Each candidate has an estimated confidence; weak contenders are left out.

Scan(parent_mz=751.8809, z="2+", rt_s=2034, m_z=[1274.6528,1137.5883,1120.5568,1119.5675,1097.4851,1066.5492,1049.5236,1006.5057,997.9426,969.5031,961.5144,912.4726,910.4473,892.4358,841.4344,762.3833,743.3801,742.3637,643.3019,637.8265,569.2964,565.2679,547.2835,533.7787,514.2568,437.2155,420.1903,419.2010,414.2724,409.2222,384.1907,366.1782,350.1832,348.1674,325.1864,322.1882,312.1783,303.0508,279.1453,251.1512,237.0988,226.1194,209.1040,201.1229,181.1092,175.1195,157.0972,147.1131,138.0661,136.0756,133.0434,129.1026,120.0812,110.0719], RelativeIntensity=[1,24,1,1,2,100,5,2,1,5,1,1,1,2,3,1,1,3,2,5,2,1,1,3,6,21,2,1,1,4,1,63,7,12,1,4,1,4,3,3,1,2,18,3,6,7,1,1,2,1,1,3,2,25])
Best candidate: DIHAPGAVVEAMHR
Probability: 99%
Lower-ranked matches: none
Chemical formula: C64H103N21O19S; Calculated monoisotopic mass: 1501.7460 Da; Error: +0.8 ppm; Intensity explained: 88%; Bonds covered: 11 of 13; Protein match: Band 7 domain-containing protein (FUG_LOCUS89535, A0A2H3H408); Location: 211-224; Protein's organism: Gibberella zeae; Residues the ladder does not order: D1-I2, A11-M12
Fragment matches: 110.0719 imm. H; 175.1195 y1; 181.1092 internal-HA-CO; 201.1229 a2; 209.1040 internal-HA; 226.1194 internal-APG; 251.1512 internal-IH; 312.1783 y2; 322.1882 internal-IHA; 325.1864 internal-PGAV; 348.1674 b3-H2O; 366.1782 b3; 409.2222 a4; 419.2010 b4-H2O; 437.2155 b4; 514.2568 y4; 533.7787 y10++; 569.2964 y11++; 637.8265 y12++; 643.3019 y5; 742.3637 y6; 841.4344 y7; 912.4726 y8; 969.5031 y9; 1049.5236 y10-NH3; 1066.5492 y10; 1119.5675 y11-H2O; 1120.5568 y11-NH3; 1137.5883 y11; 1274.6528 y12

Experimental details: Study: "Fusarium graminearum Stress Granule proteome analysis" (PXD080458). Sample from Fusarium graminearum. Sample details: extract: stress granule-enriched fraction. Digest: trypsin. Acquisition instrument: Q Exactive.